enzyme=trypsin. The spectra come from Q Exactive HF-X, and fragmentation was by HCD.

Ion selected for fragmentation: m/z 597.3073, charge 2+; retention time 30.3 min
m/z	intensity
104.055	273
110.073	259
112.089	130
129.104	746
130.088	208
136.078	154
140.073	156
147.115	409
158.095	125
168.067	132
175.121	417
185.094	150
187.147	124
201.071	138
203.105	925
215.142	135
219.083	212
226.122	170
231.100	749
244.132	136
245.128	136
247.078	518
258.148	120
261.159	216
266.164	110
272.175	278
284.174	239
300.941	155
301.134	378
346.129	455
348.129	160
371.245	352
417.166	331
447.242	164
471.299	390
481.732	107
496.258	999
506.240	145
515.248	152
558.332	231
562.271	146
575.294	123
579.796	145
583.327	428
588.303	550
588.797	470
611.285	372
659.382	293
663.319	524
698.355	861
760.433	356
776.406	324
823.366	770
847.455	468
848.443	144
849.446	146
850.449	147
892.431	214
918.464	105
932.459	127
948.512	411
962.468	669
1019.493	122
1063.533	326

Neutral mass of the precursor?
In daltons, 1192.600, from (m/z − 1.00728) × 2.

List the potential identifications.
  LTRPDDFSSR, 0.99

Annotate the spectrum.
[(175.121, "y1 +R"), (496.258, "y4 +FSS"), (611.285, "y5 +D"), (823.366, "y7 +PD"), (215.142, "b2 +LT"), (371.245, "b3 +R"), (583.327, "b5 +PD"), (698.355, "b6 +D"), (932.459, "b8 +FS"), (1019.493, "b9 +S"), (158.095, "y1-NH3"), (245.128, "y2-NH3"), (187.147, "a2"), (588.303, "p-H2O^2"), (588.797, "p-NH3^2"), (112.089, "Imm-R-NH3")]

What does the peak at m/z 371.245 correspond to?
For m/z 371.245, the assignment is b3: the first 3 residues (LTR), charge 1+.

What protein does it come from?
FAD/NAD(P)-binding protein (KIJ07_00755, A0ABS7V1Y4, Leuconostoc gelidum), residues 112 to 121.